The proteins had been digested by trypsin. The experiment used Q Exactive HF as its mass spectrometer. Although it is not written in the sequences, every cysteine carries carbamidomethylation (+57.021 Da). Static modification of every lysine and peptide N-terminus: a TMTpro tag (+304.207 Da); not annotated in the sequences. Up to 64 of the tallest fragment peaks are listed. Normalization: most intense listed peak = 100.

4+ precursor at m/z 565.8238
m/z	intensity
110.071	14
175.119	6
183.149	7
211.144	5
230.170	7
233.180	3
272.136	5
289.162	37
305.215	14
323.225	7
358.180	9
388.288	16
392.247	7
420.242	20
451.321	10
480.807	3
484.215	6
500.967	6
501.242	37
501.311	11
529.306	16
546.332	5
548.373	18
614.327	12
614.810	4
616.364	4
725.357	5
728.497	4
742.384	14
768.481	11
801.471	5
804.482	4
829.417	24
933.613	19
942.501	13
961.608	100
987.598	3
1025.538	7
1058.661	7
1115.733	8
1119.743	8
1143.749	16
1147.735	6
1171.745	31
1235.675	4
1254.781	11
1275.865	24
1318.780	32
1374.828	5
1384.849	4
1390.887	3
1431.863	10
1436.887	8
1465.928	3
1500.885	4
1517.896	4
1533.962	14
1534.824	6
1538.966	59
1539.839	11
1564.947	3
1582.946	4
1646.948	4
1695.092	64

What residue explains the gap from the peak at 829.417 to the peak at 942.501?
It works out to 113.084, which fits leucine or isoleucine (L/I) (residue mass 113.084).

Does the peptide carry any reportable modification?
Yes, namely oxidation on M6.

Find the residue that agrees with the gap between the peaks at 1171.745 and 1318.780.
Gap 147.035: methionine (M) with oxidation, residue mass 147.035.

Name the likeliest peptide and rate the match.
SHKPLM[+15.9949]LSQLPDNR [99%]

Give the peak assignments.
175.119  y1
289.162  y2
501.242  y4
614.327  y5
742.384  y6
829.417  y7
942.501  y8
392.247  b1
529.306  b2
961.608  b3
1058.661  b4
1171.745  b5
1318.780  b6
1431.863  b7
1646.948  b9
272.136  y2-NH3
484.215  y4-NH3
725.357  y6-NH3
1025.538  y9-CH4SO
1235.675  y11-CH4SO
1254.781  b6-CH4SO
1500.885  b8-H2O
501.311  a2
933.613  a3
1143.749  a5
183.149  int PL-CO
211.144  int PL
358.180  int PLM[+15.9949]
110.071  imm. H
305.215  tag ion

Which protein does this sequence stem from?
small monomeric GTPase (Rab33b, A6JV69), residues 201 to 214; number of other genes with the same peptide: 1.

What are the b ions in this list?
b1, b2, b3, b4, b5, b6, b7 and b9.

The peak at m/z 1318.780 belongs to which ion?
The ion b6 gives the peak at m/z 1318.780; it corresponds to the first 6 residues (SHKPLM), charge 1+.

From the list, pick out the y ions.
y1, y2, y4, y5, y6, y7 and y8.